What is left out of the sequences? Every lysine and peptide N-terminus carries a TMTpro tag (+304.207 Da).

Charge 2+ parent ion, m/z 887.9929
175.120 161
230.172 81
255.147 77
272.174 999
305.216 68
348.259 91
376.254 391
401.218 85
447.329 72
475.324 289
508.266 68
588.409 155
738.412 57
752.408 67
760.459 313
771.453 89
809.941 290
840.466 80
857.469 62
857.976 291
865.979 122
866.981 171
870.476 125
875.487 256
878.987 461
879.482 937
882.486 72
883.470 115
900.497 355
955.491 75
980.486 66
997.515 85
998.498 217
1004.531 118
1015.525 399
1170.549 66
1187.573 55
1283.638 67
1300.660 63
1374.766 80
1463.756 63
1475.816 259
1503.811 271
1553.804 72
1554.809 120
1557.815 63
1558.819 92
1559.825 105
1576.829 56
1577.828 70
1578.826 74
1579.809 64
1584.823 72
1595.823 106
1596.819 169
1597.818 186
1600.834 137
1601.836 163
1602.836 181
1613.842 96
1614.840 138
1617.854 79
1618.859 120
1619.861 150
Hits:
#1 AVLGDDEITREPR, probability 99%
Elemental formula: C69[13C]7H128N20[15N]2O26
Monoisotopic mass: 1773.9546 Da
Intensity explained: 65%
Taxon: Mus musculus
Measured neutral mass: 1773.971 Da
Peak annotations:
175.120,y1
255.147,y2-NH3
272.174,y2
305.216,cleaved tag
348.259,a1
376.254,b1
401.218,y3
447.329,a2
475.324,b2
508.266,y8(2+)
588.409,b3
752.408,b11(2+)
760.459,b5
771.453,y6
857.469,b6-H2O
875.487,b6
878.987,prec-H2O(2+)
879.482,prec-NH3(2+)
882.486,y7-H2O
883.470,y7-NH3
900.497,y7
997.515,y8-H2O
998.498,y8-NH3
1004.531,b7
1015.525,y8
1170.549,y10-NH3
1187.573,y10
1283.638,y11-NH3
1300.660,y11
1374.766,b10
1475.816,a11
1503.811,b11

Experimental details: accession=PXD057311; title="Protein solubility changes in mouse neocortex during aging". Species: Mus musculus. The study examines how protein solubility changes in mouse neocortex during aging, profiling the insoluble proteome (insolubilome) as a readout of proteostasis. Neocortex tissue fractions from mice of different ages were labelled with 18-plex TMT, pooled and fractionated, so every run contains all conditions. Sample details: run type: fraction series; material: neocortex; fraction: basic pH fraction 42. Cleavage enzyme: trypsin. Which instrument and fragmentation? Orbitrap Exploris 480 and HCD.